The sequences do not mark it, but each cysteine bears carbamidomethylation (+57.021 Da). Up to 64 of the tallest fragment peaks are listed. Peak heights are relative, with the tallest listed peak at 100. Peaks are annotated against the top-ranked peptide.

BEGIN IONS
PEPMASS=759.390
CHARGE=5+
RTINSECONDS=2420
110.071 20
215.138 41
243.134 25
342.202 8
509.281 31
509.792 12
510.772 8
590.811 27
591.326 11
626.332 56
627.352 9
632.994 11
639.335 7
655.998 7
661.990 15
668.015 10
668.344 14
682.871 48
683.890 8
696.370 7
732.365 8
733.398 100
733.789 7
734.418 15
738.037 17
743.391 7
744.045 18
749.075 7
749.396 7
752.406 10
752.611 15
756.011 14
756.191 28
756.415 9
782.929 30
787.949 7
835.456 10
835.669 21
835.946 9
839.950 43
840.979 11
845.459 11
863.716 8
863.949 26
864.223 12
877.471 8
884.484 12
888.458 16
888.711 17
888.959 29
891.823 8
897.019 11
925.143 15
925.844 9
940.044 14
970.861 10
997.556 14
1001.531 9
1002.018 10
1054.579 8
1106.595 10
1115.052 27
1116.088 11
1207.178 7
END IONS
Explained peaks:
509.281 y8++
590.811 y9++
626.332 y10++
682.871 y11++
733.398 y12++
782.929 y13++
839.950 y14++
925.143 y24+++
243.134 b2+
342.202 b3+
510.772 b8++
1115.052 b19++
215.138 a2+
110.071 imm(H)
Proposed peptides: {"ELVLHYQHTSLVQHNDSLNVTLAYPVYAQQRR": 0.90}
PTMs: none; Matched intensity: 45%; Bond coverage: 10 of 31; From protein: Phosphatidylinositol 3-kinase regulatory subunit alpha (PIK3R1, P27986); Protein positions: 693-724; Precursor neutral mass: 3791.914 Da

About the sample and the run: Organism: Homo sapiens. The digest was prepared with trypsin. Precursor fragmentation: HCD.